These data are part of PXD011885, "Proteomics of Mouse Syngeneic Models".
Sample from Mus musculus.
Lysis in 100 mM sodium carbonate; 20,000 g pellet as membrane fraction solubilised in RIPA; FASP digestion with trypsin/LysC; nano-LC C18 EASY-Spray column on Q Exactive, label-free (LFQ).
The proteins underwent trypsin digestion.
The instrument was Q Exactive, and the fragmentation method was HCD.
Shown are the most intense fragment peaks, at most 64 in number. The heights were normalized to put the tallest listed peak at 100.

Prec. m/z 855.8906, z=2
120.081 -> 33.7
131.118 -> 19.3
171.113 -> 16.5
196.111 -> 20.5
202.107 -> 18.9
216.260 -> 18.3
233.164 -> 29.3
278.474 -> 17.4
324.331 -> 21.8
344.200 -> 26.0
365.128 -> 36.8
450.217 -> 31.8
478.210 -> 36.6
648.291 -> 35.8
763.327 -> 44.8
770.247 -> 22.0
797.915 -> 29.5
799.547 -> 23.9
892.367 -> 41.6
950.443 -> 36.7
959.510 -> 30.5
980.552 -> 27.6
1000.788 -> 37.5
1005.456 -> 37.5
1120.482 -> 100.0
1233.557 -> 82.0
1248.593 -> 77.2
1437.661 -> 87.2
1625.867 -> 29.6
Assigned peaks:
648.291 y6
763.327 y7 +D
892.367 y8 +E
1005.456 y9 +I
1120.482 y10 +D
1233.557 y11 +L
1437.661 y13 +GF
478.210 b4
450.217 a4
365.128 int(C(cam)GF)
120.081 imm F
Peptide call: IC(cam)GFLDIEDNENSGK, 0.99
Formula: C71H111N19O28S | Calculated mass: 1709.7567 Da | Precursor mass error: +5.8 ppm | Bonds covered: 7 of 14 | Protein match: Pleckstrin homology domain-containing family A member 2 (Plekha2, Q9ERS5) | Position in protein: 10-24 | Protein's organism: Mus musculus | Observed mass: 1709.767 Da